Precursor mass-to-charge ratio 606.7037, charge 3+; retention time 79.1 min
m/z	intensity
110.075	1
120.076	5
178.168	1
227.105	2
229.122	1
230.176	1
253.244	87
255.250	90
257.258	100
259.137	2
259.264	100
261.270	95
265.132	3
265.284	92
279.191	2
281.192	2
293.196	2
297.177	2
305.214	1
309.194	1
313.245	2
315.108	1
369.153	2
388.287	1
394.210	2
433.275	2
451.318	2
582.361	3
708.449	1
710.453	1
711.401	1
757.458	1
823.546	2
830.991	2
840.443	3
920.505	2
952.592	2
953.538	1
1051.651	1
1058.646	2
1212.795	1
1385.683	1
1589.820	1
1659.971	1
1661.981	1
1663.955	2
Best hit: (tmtpro)-QK(tmtpro)LEEMK(tmtpro) [fairly confident, 90%]
Modifications: a TMTpro tag on the N-terminus, a TMTpro tag on K2 and a TMTpro tag on K7 | Precursor mass error: -0.5 ppm | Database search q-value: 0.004 | Measured neutral mass: 1817.089 Da
Marked peaks: 305.214 is intact tag, 433.275 is b1, 451.318 is y1, 582.361 is y2, 711.401 is y3, 840.443 is y4, 953.538 is y5

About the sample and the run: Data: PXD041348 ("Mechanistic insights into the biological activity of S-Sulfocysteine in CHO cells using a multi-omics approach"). The biological source of the sample is Cricetulus griseus. Experimental condition: run type: fraction series; strain: CHO-K1 GS; material: cells; extract: tryptic peptides, high pH reversed-phase fraction; fraction: fraction 3. Digestion of the proteins employed trypsin. Run on timsTOF Pro.